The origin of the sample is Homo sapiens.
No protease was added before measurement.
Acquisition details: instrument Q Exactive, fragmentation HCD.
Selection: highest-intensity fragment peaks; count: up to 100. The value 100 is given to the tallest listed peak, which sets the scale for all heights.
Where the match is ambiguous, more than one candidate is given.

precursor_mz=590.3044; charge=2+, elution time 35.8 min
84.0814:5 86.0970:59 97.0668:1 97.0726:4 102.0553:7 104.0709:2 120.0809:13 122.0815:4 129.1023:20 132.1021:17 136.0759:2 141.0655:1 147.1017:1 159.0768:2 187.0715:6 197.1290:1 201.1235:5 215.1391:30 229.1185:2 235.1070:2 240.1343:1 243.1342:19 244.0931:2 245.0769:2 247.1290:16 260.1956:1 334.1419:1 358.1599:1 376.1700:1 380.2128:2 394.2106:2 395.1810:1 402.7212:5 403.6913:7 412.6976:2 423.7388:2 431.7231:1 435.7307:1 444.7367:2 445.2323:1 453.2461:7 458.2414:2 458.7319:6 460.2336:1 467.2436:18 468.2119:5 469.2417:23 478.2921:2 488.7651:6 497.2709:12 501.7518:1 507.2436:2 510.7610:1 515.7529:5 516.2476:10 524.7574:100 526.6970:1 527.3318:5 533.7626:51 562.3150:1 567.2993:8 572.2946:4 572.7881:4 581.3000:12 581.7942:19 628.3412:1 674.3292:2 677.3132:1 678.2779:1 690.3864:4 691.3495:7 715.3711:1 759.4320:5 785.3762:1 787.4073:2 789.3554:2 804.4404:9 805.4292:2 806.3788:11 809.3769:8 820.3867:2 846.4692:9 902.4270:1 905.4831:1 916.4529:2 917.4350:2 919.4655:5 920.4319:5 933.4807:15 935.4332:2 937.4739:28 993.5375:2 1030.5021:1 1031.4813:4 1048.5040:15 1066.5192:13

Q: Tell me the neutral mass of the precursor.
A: 1178.594 Da, which is the difference m/z − 1.00728 multiplied by 2.

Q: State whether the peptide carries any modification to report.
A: No, nothing to report.

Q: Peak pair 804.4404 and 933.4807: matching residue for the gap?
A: The interval measures 129.0403 and matches glutamate (E), residue mass 129.0426.

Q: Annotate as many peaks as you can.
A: 84.0814 is immonium K-NH3; 86.0970 is immonium L/I; 102.0553 is immonium E; 132.1021 is y1; 136.0759 is immonium Y; 215.1391 is a2; 229.1185 is y2-H2O; 243.1342 is b2; 244.0931 is internal NE; 245.0769 is internal ED; 247.1290 is y2; 358.1599 is y3-H2O; 376.1700 is y3; 394.2106 is b6-NH3^2+; 402.7212 is b6^2+; 458.2414 is b7-H2O^2+; 458.7319 is b7-NH3^2+; 460.2336 is y7-H2O^2+; 467.2436 is b7^2+; 469.2417 is y7^2+; 515.7529 is b8-H2O^2+; 516.2476 is b8-NH3^2+; 524.7574 is b8^2+; 527.3318 is b4; 533.7626 is y8^2+; 581.3000 is precursor-H2O^2+; 581.7942 is precursor-NH3^2+; 787.4073 is b6-NH3; 804.4404 is b6; 809.3769 is y6; 905.4831 is a7; 916.4529 is b7-NH3; 919.4655 is y7-H2O; 933.4807 is b7; 937.4739 is y7; 1030.5021 is b8-H2O; 1031.4813 is b8-NH3; 1048.5040 is b8; 1066.5192 is y8

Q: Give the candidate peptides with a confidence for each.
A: LEKRYNEDL
How sure: very high

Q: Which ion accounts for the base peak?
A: m/z 524.7574 is due to b8^2+, that is, the first 8 residues (LEKRYNED), charge 2+.

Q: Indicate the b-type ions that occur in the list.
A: b2, b4, b6, b7 and b8.

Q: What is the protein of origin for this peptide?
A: Proteasome subunit alpha type-2 (PSMA2, P25787), residues 174 to 182.